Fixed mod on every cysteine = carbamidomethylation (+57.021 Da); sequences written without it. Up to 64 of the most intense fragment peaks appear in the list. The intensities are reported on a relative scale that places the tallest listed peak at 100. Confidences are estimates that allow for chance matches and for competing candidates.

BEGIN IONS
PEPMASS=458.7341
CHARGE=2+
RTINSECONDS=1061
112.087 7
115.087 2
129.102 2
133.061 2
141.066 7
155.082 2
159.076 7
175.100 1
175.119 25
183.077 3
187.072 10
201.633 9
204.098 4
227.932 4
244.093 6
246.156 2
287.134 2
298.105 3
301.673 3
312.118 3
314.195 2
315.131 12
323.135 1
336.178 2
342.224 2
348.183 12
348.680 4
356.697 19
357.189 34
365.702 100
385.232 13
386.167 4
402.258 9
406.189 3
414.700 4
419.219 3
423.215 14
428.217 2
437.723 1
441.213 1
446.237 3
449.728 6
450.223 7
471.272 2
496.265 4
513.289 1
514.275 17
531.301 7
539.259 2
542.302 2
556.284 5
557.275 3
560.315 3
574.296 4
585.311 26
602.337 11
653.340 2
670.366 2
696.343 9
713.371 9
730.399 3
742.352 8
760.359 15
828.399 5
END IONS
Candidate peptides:
- ADQAEARR	confident
Chemical formula: C35H61N15O14 | Theoretical neutral mass: 915.4522 Da | Bond coverage: 6 of 7 | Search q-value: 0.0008 | Protein: Large ribosomal subunit protein eL19 (Rpl19, P84099) | Residues: 156-163 | Protein's organism: Mus musculus | Specificity: one end was not made by the enzyme
Fragment annotation: 112.087 Imm-R-NH3, 159.076 a2, 175.119 y1, 187.072 b2, 244.093 int. DQ, 287.134 a3, 298.105 b3-NH3, 301.673 y5^2+, 314.195 y2-NH3, 315.131 b3, 356.697 y6-H2O^2+, 357.189 y6-NH3^2+, 365.702 y6^2+, 385.232 y3-NH3, 386.167 b4, 402.258 y3, 414.700 y7-NH3^2+, 423.215 y7^2+, 449.728 parent-H2O^2+, 450.223 parent-NH3^2+, 513.289 y4-H2O, 514.275 y4-NH3, 531.301 y4, 585.311 y5-NH3, 602.337 y5, 713.371 y6-NH3, 730.399 y6, 742.352 b7, 828.399 y7-NH3

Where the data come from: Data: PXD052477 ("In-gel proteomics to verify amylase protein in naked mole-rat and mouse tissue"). Species in the dataset: Mus musculus and Heterocephalus glaber. Sample details: extract: in-gel tryptic digest. The digestion used trypsin. Instrument: Orbitrap Exploris 480 (fragmentation by HCD).